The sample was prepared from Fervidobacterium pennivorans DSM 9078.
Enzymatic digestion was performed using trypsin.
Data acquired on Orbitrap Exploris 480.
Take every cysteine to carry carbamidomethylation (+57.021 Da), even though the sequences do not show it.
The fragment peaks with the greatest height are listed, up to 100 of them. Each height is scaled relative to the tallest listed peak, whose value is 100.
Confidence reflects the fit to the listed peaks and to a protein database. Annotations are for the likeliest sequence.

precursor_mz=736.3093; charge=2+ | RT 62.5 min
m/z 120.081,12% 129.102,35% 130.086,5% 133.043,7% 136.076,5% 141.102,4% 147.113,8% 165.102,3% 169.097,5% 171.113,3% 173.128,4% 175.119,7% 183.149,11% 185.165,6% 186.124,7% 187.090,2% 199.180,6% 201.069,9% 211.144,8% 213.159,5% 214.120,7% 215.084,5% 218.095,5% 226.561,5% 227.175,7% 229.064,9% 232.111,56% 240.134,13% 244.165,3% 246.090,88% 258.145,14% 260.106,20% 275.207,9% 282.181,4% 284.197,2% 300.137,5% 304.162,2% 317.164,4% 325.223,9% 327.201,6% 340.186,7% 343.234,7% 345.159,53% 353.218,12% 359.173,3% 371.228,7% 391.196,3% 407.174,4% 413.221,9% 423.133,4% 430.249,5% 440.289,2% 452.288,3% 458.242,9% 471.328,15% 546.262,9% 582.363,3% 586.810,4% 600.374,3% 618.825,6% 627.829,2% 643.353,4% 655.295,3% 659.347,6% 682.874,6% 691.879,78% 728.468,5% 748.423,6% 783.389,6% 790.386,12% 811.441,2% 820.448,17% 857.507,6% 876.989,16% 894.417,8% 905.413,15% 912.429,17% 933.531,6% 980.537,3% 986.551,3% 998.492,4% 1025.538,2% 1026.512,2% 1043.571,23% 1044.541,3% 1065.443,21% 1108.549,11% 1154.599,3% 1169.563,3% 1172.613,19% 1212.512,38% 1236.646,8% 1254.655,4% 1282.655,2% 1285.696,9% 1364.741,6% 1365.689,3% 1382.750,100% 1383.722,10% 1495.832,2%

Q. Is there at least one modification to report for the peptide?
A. Modifications to report: none.

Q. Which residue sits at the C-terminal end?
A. Arginine, symbol R.

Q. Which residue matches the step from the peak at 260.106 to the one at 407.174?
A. Subtraction gives 147.068, which matches the residue mass of phenylalanine (F) (147.068).

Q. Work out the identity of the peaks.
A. imm. F (120.081) | a1 (133.043) | y1 (175.119) | a2 (232.111) | b2 (260.106) | y2 (304.162) | b3 (407.174) | y4 (546.262) | y5 (659.347) | y6 (790.386) | y7 (905.413) | y8 (1065.443) | y9 (1212.512)

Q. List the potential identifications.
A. {"CVFCDMINQER": "99%"}

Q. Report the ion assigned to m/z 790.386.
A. m/z 790.386: y6, the last 6 residues (MINQER), charge 1+.

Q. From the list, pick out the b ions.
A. b2 and b3.

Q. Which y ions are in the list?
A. y1, y2, y4, y5, y6, y7, y8 and y9.

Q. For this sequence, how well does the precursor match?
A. Error -0.9 ppm vs. calculated m/z 736.3100.